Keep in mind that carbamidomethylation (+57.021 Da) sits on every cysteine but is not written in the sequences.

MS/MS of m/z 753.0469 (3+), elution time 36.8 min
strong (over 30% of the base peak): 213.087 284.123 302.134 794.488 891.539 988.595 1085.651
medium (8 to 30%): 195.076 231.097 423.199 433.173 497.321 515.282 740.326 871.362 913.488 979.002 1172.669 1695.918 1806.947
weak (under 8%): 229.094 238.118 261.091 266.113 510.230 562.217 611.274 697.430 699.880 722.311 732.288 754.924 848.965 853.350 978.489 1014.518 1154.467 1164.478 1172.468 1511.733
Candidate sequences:
1) (+42.01)-STAMETSPTHSPPPPTVPRPK: 0.99
Mods: acetylation on the N-terminus
Elemental formula: C98H157N27O32S
Theoretical neutral mass: 2256.1209 Da
Precursor mass error: -0.9 ppm
Intensity explained: 76%
Bond coverage: 11 of 20
Protein: Glc8 protein (SMACR_07952, A0A8S8ZSQ0)
Residues: 2-22
Observed mass: 2256.119 Da
Annotated peaks:
b2-H2O: 213.087
b2: 231.097
int. ME: 261.091
b3-H2O: 284.123
b3: 302.134
int. SPTH: 423.199
b4: 433.173
y4: 497.321
b5: 562.217
y6: 697.430
b7-H2O: 732.288
y7: 794.488
y8: 891.539
y18++: 978.489
y9: 988.595
y10: 1085.651
b11-H2O: 1154.467
b11: 1172.468
y11: 1172.669
y16: 1695.918
y17-H2O: 1806.947

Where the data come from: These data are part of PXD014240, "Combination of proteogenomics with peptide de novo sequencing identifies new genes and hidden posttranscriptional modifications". Organism(s): Sordaria macrospora. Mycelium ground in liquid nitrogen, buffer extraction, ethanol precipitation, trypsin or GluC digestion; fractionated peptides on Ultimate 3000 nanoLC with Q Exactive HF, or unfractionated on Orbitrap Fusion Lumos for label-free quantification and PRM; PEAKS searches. The sample: strain: R19027 (wild type); genotype: wild type; genome: PRJNA391581; material: mycelium; time: 7 days; medium: BMM liquid medium; method: trypsin digestion, pH 8. Protease: trypsin.